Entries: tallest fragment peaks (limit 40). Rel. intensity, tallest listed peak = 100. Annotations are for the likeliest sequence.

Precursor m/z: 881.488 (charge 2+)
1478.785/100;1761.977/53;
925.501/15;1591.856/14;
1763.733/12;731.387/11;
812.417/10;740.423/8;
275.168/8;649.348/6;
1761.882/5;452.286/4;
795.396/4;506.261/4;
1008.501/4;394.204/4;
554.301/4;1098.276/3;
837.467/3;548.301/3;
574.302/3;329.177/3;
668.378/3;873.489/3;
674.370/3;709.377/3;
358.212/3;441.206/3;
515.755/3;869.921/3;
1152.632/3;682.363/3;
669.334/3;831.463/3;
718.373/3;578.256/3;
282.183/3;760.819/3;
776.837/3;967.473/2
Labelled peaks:
275.17: y3
548.30: y6
649.35: y7
812.42: y8
925.50: y9
1152.63: y11
1478.79: y15
1591.86: y16
452.29: b5
837.47: b9
795.40: y8-NH3
682.36: y14-H2O++
731.39: y15-NH3++
1761.98: precursor
282.18: int. IPA
441.21: int. PAGTN
Potential peptides: {"LGIPAGTNIIYTSSVAGK": "confident"}
Chemical formula: C79H132N20O25
Calculated monoisotopic mass: 1760.9672 Da
Share of listed intensity explained: 73%
Backbone bonds with an ion: 9 of 17
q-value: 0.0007
From protein: TonB-dependent outer membrane receptor ChvT (chvT, A0A0H3CCA6)
Location: 802-819
Neutral mass: 1760.961 Da
Termini: one end was not made by the enzyme
Stretches of unproven order: L1-G2, P4-A5, G6-T7, N8-I9, S13-V15, A16-K18

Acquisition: Sample origin: Caulobacter vibrioides NA1000. Sample conditions: strain: NA1000; material: whole cells. The digest was prepared with trypsin. Instrument used: timsTOF Pro.